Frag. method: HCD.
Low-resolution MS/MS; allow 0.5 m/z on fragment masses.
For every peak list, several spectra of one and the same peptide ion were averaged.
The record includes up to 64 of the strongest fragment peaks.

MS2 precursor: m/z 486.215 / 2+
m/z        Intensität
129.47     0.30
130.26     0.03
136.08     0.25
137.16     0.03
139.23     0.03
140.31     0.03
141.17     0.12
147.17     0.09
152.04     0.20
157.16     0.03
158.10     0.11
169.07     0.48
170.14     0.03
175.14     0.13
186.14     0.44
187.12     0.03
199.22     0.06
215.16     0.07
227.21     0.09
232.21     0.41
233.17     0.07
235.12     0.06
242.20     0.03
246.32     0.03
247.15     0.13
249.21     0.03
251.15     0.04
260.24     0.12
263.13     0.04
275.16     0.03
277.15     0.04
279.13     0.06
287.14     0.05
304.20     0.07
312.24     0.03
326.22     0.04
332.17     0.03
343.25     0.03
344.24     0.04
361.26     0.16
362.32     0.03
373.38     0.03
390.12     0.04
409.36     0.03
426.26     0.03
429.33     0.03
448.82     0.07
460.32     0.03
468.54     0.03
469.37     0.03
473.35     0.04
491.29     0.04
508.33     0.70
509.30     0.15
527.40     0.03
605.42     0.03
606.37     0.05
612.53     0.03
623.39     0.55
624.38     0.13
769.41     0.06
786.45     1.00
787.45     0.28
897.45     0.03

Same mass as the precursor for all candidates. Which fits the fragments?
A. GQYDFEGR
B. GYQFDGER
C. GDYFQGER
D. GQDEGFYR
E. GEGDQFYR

Final answer: A, GQYDFEGR.

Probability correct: 0.99
Matched peaks:
m/z 786.45: y6+
m/z 508.33: y4+
m/z 623.39: y5+
m/z 169.07: b2-NH3+
m/z 186.14: b2+
m/z 232.21: y2+
m/z 787.45: y6+ iso1
m/z 136.08: Y immonium
m/z 361.26: y3+
m/z 509.30: y4+ iso1
m/z 175.14: y1+
m/z 624.38: y5+ iso1
m/z 158.10: a2+ or y1-NH3+
m/z 215.16: y2-NH3+
m/z 606.37: y5-NH3+
m/z 491.29: y4-NH3+
m/z 344.24: y3-NH3+
m/z 605.42: y5-H2O+
m/z 157.16: y1-H2O+
m/z 897.45: y7-NH3+
m/z 343.25: y3-H2O+
m/z 332.17: b3-NH3+
m/z 362.32: y3+ iso1
m/z 312.24: y5++